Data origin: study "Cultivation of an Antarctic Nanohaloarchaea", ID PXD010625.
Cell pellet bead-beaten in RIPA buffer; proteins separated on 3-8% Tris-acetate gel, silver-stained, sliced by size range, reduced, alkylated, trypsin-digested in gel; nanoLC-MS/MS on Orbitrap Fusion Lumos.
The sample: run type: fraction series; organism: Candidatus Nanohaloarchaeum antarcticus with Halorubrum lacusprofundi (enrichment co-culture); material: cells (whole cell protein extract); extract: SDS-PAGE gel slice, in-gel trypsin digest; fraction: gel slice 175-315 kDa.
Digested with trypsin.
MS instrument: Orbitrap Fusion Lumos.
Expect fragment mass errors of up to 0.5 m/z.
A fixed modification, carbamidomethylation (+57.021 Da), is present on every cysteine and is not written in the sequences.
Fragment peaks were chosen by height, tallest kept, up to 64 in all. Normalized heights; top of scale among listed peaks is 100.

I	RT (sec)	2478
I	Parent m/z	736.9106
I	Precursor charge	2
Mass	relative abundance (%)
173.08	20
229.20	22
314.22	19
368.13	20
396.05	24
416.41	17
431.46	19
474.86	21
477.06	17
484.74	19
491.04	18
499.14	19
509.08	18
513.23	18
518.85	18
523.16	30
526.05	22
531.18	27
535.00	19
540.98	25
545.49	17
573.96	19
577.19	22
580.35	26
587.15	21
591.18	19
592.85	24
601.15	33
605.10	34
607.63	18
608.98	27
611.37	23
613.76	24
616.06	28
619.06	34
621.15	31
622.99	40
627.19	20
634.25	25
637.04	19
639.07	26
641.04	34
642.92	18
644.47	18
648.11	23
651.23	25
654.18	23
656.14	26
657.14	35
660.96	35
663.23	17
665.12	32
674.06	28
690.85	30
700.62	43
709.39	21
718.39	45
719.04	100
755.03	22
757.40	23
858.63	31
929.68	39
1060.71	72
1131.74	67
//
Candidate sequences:
1) GGNLAMATILDGIVK	99%
Monoisotopic mass: 1471.8069 Da; Error: -0.1 ppm; Backbone bonds with an ion: 7 of 14; Residues whose order the peaks leave open: G1-N3, T8-I9, L10-D11, G12-K15
Fragment ions: 229.20 b3 | 314.22 a4 | 416.41 y4 | 622.99 y12^2 | 644.47 y6 | 858.63 y8 | 929.68 y9 | 1060.71 y10 | 1131.74 y11